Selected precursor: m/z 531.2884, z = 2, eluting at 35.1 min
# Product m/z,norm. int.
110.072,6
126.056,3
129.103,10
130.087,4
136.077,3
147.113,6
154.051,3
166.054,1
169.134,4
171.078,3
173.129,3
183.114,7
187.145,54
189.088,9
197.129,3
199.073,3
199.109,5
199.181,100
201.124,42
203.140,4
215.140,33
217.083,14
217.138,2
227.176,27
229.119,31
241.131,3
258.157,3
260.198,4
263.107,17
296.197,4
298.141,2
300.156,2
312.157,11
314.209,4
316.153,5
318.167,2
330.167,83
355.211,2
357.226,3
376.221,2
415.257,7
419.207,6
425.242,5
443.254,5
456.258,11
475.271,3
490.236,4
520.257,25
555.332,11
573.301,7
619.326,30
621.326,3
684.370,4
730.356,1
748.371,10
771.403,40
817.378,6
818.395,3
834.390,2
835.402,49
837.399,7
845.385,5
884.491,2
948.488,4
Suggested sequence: ILSEVTRPM[+15.9949] - very strong
Calculated monoisotopic mass: 1060.5587 Da; Error: +3.4 ppm; Share of listed intensity explained: 61%; Precursor neutral mass: 1060.562 Da; Stretches of unproven order: none
Peaks accounted for: 166.054 [y1] | 263.107 [y2] | 419.207 [y3] | 520.257 [y4] | 619.326 [y5] | 748.371 [y6] | 835.402 [y7] | 948.488 [y8] | 227.176 [b2] | 314.209 [b3] | 443.254 [b4] | 199.109 [y2-64] | 355.211 [y3-64] | 456.258 [y4-64] | 555.332 [y5-64] | 684.370 [y6-64] | 730.356 [y6-18] | 771.403 [y7-64] | 884.491 [y8-64] | 296.197 [b3-18] | 425.242 [b4-18] | 199.181 [a2] | 415.257 [a4] | 298.141 [int SEV-18] | 312.157 [int LSE-18] | 316.153 [int SEV] | 330.167 [int LSE] | 357.226 [int VTR]

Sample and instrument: The sample originates from Homo sapiens. Tandem mass spectra were obtained by HCD.